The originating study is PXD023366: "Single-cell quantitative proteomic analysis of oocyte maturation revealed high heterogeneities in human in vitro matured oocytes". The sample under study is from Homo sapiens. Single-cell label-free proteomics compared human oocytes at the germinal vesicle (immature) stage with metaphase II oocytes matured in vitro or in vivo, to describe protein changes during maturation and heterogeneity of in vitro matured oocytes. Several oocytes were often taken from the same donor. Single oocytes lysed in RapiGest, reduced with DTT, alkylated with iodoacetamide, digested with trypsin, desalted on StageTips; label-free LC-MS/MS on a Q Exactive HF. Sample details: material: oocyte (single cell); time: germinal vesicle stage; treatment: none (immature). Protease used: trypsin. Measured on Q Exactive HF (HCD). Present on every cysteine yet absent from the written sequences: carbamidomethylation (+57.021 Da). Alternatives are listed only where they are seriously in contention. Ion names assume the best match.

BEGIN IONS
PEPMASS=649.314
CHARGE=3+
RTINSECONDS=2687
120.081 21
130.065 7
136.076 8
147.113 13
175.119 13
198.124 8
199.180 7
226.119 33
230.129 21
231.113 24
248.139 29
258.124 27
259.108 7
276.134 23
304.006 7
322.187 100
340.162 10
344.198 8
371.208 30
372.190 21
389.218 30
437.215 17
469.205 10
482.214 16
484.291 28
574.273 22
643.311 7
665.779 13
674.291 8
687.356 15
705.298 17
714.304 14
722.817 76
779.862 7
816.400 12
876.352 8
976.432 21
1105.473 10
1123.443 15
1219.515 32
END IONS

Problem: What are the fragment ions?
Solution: {"175.119": "y1 +R", "322.187": "y2 +F", "437.215": "y3 +D", "574.273": "y4 +H", "687.356": "y5 +L", "816.400": "y6 +E", "976.432": "y7 +C", "1105.473": "y8 +E", "1219.515": "y9 +N", "674.291": "y10++ +Q", "722.817": "y11++ +P", "276.134": "b2 +QF", "389.218": "b3 +L", "665.779": "y10-NH3++", "714.304": "y11-NH3++", "258.124": "b2-H2O", "259.108": "b2-NH3", "371.208": "b3-H2O", "372.190": "b3-NH3", "484.291": "b4-H2O", "248.139": "a2", "643.311": "prec-H2O+++", "198.124": "internal-PQ-CO", "226.119": "internal-PQ", "340.162": "internal-PQN", "469.205": "internal-PQNE", "120.081": "F immonium"}

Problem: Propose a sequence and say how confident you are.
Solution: QFLLPQNECELHDFR
P(correct): 99%

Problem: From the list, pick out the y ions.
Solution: y1, y2, y3, y4, y5, y6, y7, y8, y9, y10 and y11.

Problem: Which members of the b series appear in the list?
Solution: b2 and b3.

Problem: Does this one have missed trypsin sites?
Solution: Missed sites: 0.

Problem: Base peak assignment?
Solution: The peak at m/z 322.187 is the ion y2, which here means the last 2 residues (FR), charge 1+.